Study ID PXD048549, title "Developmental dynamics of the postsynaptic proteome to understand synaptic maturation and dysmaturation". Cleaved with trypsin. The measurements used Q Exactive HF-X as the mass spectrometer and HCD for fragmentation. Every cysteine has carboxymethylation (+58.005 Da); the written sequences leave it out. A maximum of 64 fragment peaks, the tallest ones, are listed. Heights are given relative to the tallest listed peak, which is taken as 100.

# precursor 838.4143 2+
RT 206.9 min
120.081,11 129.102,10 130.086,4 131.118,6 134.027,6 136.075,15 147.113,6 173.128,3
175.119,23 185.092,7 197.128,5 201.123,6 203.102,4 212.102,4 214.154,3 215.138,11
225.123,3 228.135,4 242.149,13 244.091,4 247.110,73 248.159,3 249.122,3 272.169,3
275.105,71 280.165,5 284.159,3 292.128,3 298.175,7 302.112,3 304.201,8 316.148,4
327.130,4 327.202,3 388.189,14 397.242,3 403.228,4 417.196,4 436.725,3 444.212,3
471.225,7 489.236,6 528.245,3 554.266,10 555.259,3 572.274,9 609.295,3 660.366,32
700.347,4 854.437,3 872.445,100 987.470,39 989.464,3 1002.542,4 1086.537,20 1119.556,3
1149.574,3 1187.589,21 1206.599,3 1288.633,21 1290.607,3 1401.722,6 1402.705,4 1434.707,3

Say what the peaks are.
y1+ +R: 175.119
y3+ +ID: 403.228
y6+ +SGI: 660.366
y8+ +PD: 872.445
y8++: 436.725
y9+ +D: 987.470
y10+ +V: 1086.537
y11+ +T: 1187.589
y12+ +T: 1288.633
y13+ +L: 1401.722
b2+ +CI: 275.105
b3+ +L: 388.189
b4+ +T: 489.236
y8-H2O+: 854.437
b4-H2O+: 471.225
b5-H2O+: 572.274
a1+: 134.027
a2+: 247.110
int. TV-CO: 173.128
int. TT-H2O: 185.092
int. LT-H2O: 197.128
int. TV: 201.123
int. TT: 203.102
int. LT: 215.138
int. TVD: 316.148
int. TTVD: 417.196

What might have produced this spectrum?
CILTTVDPDSGIIDR
Confidence in the match: high, 99%
Alternatives: none found

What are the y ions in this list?
y1, y3, y6, y8, y9, y10, y11, y12 and y13.

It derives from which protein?
Mitochondrial amidoxime reducing component 2 (MTARC1, A0A8I3X2M9, Callithrix jacchus), residues 265 to 279.

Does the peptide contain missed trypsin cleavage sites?
Zero missed sites.

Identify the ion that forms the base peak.
mz=872.445; ion=y8+; description=the last 8 residues (PDSGIIDR), charge 1+